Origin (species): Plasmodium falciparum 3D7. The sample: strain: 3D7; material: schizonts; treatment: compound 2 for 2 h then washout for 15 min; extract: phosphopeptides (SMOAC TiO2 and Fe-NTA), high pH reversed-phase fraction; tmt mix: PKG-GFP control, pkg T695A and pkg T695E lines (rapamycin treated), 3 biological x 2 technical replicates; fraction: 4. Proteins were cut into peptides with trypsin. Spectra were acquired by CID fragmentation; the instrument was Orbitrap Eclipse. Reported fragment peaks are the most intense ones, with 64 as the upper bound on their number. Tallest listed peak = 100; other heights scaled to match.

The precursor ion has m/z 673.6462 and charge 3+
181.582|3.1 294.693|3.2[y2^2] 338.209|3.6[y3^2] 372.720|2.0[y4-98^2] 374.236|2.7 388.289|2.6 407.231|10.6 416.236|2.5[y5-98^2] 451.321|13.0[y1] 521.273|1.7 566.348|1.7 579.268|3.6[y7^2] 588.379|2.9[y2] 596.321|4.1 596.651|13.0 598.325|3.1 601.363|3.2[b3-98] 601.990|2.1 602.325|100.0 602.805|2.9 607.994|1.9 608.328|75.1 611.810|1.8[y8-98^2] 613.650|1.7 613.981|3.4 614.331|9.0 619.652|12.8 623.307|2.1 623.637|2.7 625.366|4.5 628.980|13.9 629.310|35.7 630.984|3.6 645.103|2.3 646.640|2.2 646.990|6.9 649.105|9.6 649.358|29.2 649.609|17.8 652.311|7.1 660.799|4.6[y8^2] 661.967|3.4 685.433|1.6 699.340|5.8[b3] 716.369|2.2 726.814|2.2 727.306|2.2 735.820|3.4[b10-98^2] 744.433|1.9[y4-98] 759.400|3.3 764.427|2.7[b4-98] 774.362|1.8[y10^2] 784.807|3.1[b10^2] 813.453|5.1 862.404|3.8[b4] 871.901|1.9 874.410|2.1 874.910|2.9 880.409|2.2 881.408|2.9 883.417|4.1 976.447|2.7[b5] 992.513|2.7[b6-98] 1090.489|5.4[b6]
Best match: (tmtpro)-S(ph)NIYNNSS(ph)SHK(tmtpro)
Estimated confidence: likely, 80%
Competing matches: (tmtpro)-S(ph)NIYNNSSS(ph)HK(tmtpro) [unlikely, 10%]
Protein: Uncharacterized protein (PF3D7_0822900, Q8IB63)
Location: 996-1006
Species: Plasmodium falciparum